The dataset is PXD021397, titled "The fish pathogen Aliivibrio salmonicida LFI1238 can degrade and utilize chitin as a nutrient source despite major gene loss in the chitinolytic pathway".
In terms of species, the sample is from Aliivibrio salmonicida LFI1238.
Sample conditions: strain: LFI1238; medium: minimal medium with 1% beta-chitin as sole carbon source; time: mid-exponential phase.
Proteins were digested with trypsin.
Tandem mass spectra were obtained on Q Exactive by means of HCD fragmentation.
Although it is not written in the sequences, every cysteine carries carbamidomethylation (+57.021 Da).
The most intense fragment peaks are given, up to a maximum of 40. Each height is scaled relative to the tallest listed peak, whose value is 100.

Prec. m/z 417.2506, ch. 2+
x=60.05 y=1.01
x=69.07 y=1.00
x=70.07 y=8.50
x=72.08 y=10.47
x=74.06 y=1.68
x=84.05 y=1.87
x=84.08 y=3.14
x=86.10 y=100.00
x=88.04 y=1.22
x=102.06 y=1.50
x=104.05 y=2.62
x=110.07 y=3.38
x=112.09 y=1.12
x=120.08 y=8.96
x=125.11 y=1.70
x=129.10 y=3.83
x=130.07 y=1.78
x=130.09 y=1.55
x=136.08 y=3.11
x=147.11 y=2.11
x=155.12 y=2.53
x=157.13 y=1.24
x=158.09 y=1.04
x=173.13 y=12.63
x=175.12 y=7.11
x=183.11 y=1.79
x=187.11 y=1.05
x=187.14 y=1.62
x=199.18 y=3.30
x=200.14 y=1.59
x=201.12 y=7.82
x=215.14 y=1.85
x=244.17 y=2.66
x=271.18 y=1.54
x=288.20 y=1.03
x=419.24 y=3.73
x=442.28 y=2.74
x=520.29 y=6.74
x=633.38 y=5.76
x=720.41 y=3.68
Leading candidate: LSLTMIR
Match confidence: confident, 99%
Other candidates: none
Modifications: none
Formula: C36H68N10O10S
Theoretical neutral mass: 832.4841 Da
Bonds covered: 6 of 6
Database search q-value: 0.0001
Species: Aliivibrio salmonicida
Neutral mass: 832.487 Da
Marked peaks:
  175.12 y1
  288.20 y2
  419.24 y3
  520.29 y4
  633.38 y5
  720.41 y6
  201.12 b2
  158.09 y1-NH3
  271.18 y2-NH3
  183.11 b2-H2O
  173.13 a2
  187.14 int. LT-CO
  215.14 int. LT
  60.05 imm(S)
  74.06 imm(T)
  86.10 imm(L/I)
  104.05 imm(M)
  112.09 imm(R-NH3)